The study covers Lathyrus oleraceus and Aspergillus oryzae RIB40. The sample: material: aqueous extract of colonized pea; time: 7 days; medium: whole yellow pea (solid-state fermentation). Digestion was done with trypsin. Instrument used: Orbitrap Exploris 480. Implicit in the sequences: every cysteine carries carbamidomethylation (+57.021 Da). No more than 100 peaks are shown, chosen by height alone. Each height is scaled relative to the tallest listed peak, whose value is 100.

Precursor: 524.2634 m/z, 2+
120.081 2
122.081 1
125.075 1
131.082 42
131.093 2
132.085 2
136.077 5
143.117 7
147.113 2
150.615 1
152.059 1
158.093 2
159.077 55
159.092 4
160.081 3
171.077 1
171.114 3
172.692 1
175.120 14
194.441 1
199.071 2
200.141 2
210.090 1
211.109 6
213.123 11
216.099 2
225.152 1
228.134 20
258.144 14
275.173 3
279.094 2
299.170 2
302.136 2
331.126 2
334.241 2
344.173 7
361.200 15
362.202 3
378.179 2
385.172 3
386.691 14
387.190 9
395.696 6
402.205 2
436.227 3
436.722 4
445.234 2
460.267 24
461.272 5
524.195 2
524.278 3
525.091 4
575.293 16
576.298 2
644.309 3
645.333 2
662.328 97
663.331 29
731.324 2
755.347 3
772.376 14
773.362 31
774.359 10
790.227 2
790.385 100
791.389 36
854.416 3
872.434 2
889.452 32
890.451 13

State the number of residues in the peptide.
Residue count: 9.

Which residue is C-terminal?
Arginine [R].

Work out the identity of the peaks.
y_1 at 175.12 | y_2 at 361.20 | y_3 at 460.27 | y_4 at 575.29 | y_5 at 662.33 | y_6 at 790.39 | y_6(2+) at 395.70 | y_7 at 889.45 | y_7(2+) at 445.23 | b_2 at 159.08 | b_3 at 258.14 | y_1-17 at 158.09 | y_2-17 at 344.17 | y_5-18 at 644.31 | y_6-18 at 772.38 | y_6-17 at 773.36 | y_6-18(2+) at 386.69 | y_7-17 at 872.43 | y_7-18(2+) at 436.23 | y_7-17(2+) at 436.72 | a_2 at 131.08 | int. AV-28 at 143.12 | int. AV at 171.11 | int. VQ-28 at 200.14 | int. QS at 216.10 | int. VQ at 228.13 | int. AVQ at 299.17 | int. SDV at 302.14 | int. QSD at 331.13 | W immonium at 159.09 | a_2 M+1 at 132.09 | b_2 M+1 at 160.08 | y_2 M+1 at 362.20 | y_6-18(2+) M+1 at 387.19 | y_3 M+1 at 461.27 | y_4 M+1 at 576.30 | y_5 M+1 at 663.33 | y_6-17 M+1 at 774.36 | y_6 M+1 at 791.39 | y_7 M+1 at 890.45

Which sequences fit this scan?
SAVQSDVWR (confidence 99%)

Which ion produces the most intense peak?
Assignment for m/z 790.385: y_6, i.e. the last 6 residues (QSDVWR), charge 1+.